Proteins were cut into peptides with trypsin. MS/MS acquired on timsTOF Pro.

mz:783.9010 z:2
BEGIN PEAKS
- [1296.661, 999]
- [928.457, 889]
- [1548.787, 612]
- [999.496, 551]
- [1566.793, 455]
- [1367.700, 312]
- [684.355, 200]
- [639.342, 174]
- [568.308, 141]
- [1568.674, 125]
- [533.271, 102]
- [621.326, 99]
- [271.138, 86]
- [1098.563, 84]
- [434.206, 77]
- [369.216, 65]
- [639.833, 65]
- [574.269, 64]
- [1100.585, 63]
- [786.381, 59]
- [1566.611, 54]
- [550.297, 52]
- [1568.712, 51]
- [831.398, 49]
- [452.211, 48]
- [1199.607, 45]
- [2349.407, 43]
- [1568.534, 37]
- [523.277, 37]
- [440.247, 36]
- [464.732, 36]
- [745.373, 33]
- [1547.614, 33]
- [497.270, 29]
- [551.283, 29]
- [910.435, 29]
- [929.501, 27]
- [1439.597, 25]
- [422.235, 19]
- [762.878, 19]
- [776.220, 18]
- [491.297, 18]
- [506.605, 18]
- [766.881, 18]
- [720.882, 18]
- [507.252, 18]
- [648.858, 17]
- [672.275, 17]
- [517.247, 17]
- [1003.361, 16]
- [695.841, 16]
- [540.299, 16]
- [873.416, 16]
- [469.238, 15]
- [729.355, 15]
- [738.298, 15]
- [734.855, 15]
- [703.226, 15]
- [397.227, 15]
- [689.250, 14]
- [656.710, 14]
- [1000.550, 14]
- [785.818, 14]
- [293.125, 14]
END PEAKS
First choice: QAAPTVAPSGLGGGGGNR
Estimated probability: 0.99
Modified residues: none | Chemical formula: C64H107N23O23 | Calculated mass: 1565.7910 Da | Mass error: -2.3 ppm | Share of listed intensity explained: 70% | Cleavages seen: 9 of 17 | Neutral mass: 1565.787 Da
Identified fragments: {"271.138": "b3", "452.211": "b5-NH3", "464.732": "y11^2", "469.238": "b5", "517.247": "y6", "550.297": "b6-H2O", "551.283": "b6-NH3", "568.308": "b6", "574.269": "y7", "621.326": "b7-H2O", "639.342": "b7", "639.833": "y15-H2O^2", "684.355": "y16^2", "831.398": "y10", "910.435": "y11-H2O", "928.457": "y11", "999.496": "y12", "1098.563": "y13", "1199.607": "y14", "1296.661": "y15", "1367.700": "y16", "1566.793": "precursor"}